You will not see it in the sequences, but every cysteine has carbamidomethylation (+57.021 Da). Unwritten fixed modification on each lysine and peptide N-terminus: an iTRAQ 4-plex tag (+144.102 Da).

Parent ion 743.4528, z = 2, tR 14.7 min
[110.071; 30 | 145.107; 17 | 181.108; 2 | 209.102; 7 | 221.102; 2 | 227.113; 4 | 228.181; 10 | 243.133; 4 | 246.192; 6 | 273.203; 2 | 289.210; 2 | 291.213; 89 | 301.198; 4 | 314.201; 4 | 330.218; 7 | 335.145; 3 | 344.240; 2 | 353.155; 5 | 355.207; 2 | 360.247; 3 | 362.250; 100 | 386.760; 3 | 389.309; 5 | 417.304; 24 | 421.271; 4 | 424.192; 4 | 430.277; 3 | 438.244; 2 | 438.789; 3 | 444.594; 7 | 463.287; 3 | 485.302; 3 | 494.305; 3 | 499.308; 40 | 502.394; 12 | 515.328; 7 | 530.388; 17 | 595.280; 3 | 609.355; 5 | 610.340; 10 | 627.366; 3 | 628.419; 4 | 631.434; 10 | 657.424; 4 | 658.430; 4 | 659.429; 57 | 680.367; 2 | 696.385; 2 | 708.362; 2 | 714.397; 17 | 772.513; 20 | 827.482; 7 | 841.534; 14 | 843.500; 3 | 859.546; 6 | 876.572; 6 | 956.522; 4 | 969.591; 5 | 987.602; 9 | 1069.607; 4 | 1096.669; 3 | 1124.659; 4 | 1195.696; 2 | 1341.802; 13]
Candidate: KIEISQHAK
Confidence: 99%
Other candidates: none found
Calculated mass: 1484.9040 Da; Mass error: -8.7 ppm; Explained intensity: 84%; Bond coverage: 8 of 8; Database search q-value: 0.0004; Residues the ladder does not order: none
Interpreted peaks: Imm-H = 110.071; tag ion = 145.107; int HA-CO = 181.108; int HA = 209.102; int IE = 243.133; y1-H2O = 273.203; y1 = 291.213; int SQH-H2O = 335.145; y2-H2O = 344.240; int SQH = 353.155; y2 = 362.250; b4(2+) = 386.760; a1 = 389.309; b1 = 417.304; b5-H2O(2+) = 421.271; int SQHA = 424.192; b5(2+) = 430.277; b6-H2O(2+) = 485.302; b6(2+) = 494.305; y3 = 499.308; a2 = 502.394; b2 = 530.388; y4-H2O = 609.355; y4-NH3 = 610.340; y4 = 627.366; a3 = 631.434; b3 = 659.429; y5-H2O = 696.385; y5 = 714.397; b4 = 772.513; y6 = 827.482; b5-H2O = 841.534; b5 = 859.546; y7 = 956.522; b6-H2O = 969.591; b6 = 987.602; y8 = 1069.607; a7 = 1096.669; b7 = 1124.659; b8 = 1195.696

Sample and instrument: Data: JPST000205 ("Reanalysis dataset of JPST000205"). Sampled organism(s): Homo sapiens. For digestion, trypsin was used. The spectra were recorded on LTQ Orbitrap Velos.